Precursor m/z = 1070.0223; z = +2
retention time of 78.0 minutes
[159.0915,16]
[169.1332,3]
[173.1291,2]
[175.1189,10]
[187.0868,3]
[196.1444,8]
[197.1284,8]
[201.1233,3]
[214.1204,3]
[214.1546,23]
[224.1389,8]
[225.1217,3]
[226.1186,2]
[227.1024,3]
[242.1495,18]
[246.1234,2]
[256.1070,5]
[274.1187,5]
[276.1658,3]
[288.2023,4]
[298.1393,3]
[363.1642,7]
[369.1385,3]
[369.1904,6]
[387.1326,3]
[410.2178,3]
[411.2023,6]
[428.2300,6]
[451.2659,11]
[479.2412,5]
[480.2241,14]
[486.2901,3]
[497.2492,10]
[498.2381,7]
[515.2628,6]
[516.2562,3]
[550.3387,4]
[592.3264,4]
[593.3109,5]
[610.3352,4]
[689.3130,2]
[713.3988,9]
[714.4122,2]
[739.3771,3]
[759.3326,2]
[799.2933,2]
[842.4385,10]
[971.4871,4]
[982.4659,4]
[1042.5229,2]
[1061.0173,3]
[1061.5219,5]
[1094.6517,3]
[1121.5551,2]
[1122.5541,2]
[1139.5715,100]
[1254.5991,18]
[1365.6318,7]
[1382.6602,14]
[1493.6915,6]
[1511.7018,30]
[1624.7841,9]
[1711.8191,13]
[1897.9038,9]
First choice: QIWSIEQDPAEEYVYIR [0.99]
Chemical formula: C98H143N23O31
Matched intensity: 81%
Protein match: Fascin (DPMN_023724, A0A9D4LMM8)
Residues: 48-64
Organism: Dreissena polymorpha
Matched peaks:
- 159.09: imm W
- 173.13: internal SI-CO
- 175.12: y1
- 201.12: internal SI
- 214.15: a2
- 224.14: b2-H2O
- 225.12: b2-NH3
- 242.15: b2
- 246.12: internal WS-CO
- 256.11: internal WS-H2O
- 274.12: internal WS
- 288.20: y2
- 298.14: internal PAE
- 410.22: b3-H2O
- 411.20: b3-NH3
- 428.23: b3
- 451.27: y3
- 497.25: b4-H2O
- 498.24: b4-NH3
- 515.26: b4
- 550.34: y4
- 610.34: b5-H2O
- 689.31: internal PAEEYV
- 713.40: y5
- 739.38: b6-H2O
- 842.44: y6
- 971.49: y7
- 982.47: b8-H2O
- 1042.52: y8
- 1061.02: parent-H2O++
- 1061.52: parent-NH3++
- 1121.56: y9-H2O
- 1122.55: y9-NH3
- 1139.57: y9
- 1254.60: y10
- 1365.63: y11-NH3
- 1382.66: y11
- 1493.69: y12-H2O
- 1511.70: y12
- 1624.78: y13
- 1711.82: y14
- 1897.90: y15

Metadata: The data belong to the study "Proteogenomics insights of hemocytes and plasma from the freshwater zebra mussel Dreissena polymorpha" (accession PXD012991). The analysed material came from Dreissena polymorpha. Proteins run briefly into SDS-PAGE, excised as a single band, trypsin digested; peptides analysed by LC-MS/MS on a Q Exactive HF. Digestion of the proteins employed trypsin.